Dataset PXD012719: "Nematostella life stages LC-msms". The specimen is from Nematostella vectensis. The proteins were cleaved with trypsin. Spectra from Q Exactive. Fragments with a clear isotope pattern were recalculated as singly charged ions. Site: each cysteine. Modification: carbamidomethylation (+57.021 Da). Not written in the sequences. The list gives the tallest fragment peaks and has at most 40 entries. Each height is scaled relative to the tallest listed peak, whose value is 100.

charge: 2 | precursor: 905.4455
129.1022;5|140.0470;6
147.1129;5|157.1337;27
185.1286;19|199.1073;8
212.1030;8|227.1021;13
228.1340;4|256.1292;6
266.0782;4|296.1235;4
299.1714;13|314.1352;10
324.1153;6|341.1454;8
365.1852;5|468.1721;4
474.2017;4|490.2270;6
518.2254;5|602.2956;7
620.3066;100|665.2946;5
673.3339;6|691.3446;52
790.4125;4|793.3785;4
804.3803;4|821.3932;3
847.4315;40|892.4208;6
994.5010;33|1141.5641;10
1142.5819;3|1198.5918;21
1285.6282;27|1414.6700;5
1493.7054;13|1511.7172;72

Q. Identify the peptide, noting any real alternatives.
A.
#1 AINPESGFFGVAPGTSMK 0.99

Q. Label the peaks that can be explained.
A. 147.1129 = y1, 365.1852 = y3, 620.3066 = y6, 691.3446 = y7, 790.4125 = y8, 847.4315 = y9, 994.5010 = y10, 1141.5641 = y11, 1198.5918 = y12, 1285.6282 = y13, 1414.6700 = y14, 1511.7172 = y15, 185.1286 = b2, 299.1714 = b3, 129.1022 = y1-H2O, 602.2956 = y6-H2O, 673.3339 = y7-H2O, 1493.7054 = y15-H2O, 804.3803 = y16-H2O^2, 157.1337 = a2, 199.1073 = int PE-CO, 212.1030 = int NP, 227.1021 = int PE, 228.1340 = int IN, 256.1292 = int PGT, 296.1235 = int PES-H2O, 314.1352 = int PES, 341.1454 = int NPE, 474.2017 = int PGTSM, 518.2254 = int PESGF, 665.2946 = int PESGFF